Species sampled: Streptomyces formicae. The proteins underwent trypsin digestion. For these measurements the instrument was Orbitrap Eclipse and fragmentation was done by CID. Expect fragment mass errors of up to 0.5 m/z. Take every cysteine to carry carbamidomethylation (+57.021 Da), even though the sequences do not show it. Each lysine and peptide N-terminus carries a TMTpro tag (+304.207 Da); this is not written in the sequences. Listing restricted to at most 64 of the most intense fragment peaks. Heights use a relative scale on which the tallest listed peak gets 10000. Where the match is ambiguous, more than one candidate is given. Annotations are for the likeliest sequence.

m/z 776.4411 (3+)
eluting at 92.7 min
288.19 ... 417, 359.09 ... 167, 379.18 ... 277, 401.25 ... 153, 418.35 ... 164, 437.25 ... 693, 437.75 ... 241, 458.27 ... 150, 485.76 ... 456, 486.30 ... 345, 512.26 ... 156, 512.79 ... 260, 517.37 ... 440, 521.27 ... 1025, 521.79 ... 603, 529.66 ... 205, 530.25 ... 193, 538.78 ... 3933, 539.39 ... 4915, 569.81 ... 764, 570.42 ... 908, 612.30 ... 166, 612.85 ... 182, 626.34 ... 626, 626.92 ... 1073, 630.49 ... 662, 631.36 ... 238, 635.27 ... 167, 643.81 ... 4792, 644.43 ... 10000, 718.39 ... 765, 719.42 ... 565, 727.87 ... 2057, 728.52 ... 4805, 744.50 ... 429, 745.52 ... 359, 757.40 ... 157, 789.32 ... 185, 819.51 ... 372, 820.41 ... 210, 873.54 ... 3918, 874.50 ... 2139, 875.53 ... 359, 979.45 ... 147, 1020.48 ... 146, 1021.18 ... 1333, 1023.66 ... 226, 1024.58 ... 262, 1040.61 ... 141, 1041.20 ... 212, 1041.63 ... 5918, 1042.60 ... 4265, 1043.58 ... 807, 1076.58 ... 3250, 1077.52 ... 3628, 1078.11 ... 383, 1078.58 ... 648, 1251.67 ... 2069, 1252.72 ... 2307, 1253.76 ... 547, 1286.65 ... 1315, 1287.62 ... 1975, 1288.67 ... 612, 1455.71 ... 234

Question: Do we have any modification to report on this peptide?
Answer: No, there is none to report.

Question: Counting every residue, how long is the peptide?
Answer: It has 18 residues.

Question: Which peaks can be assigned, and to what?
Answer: {"288.19": "y2 +IR", "401.25": "y3 +I", "458.27": "y4 +G", "718.39": "y6 +PY", "819.51": "y7 +T", "1076.58": "y9 +PC", "538.78": "y9^2", "1286.65": "y11 +PL", "643.81": "y11^2", "727.87": "y13^2 +PA", "418.35": "b1 +L", "517.37": "b2 +V", "630.49": "b3 +L", "744.50": "b4 +N", "873.54": "b5 +E", "1041.63": "b7 +PA", "521.27": "b7^2", "1251.67": "b9 +PL", "626.34": "b9^2", "1077.52": "b17^2", "1023.66": "b7-18", "1024.58": "b7-17", "631.36": "b3+i", "820.41": "y7+i", "874.50": "b5+i", "1042.60": "b7+i"}

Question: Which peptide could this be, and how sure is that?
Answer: LVLNEPAPLPCTPYGIIR
Reliability: 99%

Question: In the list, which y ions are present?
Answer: y2, y3, y4, y6, y7, y9, y11 and y13.